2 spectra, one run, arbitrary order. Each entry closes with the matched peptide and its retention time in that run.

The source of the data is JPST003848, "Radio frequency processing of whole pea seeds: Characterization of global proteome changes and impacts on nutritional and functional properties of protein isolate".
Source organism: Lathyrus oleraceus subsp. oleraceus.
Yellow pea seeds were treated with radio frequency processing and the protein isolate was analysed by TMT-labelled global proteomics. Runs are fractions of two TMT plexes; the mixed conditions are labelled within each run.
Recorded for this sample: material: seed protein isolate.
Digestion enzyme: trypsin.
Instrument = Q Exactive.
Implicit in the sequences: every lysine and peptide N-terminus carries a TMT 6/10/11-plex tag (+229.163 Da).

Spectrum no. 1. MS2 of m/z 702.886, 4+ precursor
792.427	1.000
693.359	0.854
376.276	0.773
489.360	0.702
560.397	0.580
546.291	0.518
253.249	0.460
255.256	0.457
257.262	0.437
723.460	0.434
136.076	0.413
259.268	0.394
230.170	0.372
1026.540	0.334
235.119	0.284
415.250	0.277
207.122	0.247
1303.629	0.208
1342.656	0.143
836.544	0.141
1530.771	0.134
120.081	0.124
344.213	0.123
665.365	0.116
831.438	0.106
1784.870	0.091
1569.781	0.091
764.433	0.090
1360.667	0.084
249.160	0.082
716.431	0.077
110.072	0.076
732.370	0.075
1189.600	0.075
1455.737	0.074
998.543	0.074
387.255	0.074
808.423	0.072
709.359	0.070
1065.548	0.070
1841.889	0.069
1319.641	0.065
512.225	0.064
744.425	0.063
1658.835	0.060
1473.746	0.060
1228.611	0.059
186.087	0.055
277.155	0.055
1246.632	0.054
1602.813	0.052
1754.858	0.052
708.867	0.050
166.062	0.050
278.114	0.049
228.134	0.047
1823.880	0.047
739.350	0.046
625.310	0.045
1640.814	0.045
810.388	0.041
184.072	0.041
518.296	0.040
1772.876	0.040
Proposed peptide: NAMFVPHYNLNANSIIYALKG
Match probability: 99%
Runners-up: none found
Interpreted peaks: {"110.07": "immonium H", "120.08": "immonium F", "136.08": "immonium Y", "230.17": "intact tag", "344.21": "b1+", "387.26": "a2+", "415.25": "b2+", "512.23": "PHYN internal", "518.30": "a3+", "546.29": "b3+", "625.31": "PHYNL internal", "665.37": "a4+", "693.36": "b4+", "708.87": "b10++", "739.35": "PHYNLN internal", "764.43": "a5+", "792.43": "b5+", "998.54": "a7+", "1026.54": "b7+", "1189.60": "b8+", "1530.77": "b11+", "1784.87": "b14-H2O+"}
RT (min): 76.9

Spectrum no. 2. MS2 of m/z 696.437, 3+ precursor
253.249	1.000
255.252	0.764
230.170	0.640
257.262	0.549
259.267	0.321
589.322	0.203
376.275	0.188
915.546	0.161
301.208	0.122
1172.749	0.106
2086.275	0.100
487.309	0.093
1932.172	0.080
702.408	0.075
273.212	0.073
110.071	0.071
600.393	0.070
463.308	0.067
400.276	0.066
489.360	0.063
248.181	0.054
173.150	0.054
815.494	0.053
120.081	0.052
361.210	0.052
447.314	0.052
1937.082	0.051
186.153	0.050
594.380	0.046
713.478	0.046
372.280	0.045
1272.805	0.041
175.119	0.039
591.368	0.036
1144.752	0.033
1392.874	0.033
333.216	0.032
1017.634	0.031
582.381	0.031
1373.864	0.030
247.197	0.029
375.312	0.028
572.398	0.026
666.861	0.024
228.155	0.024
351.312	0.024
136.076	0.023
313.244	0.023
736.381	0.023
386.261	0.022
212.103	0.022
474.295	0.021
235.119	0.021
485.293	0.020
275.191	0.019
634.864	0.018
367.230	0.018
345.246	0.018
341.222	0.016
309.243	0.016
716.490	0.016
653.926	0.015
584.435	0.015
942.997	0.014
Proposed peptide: MLDLIKPNLQSK
Match probability: 99%
Runners-up: none found
Interpreted peaks: {"230.17": "intact tag", "333.22": "a1+", "361.21": "b1+", "376.28": "y1+", "463.31": "y2+", "474.30": "b2+", "589.32": "b3+", "591.37": "y3+", "702.41": "b4+", "815.49": "b5+", "915.55": "y6+", "1144.75": "a6+", "1172.75": "b6+", "1272.81": "y7+"}
RT (min): 64.9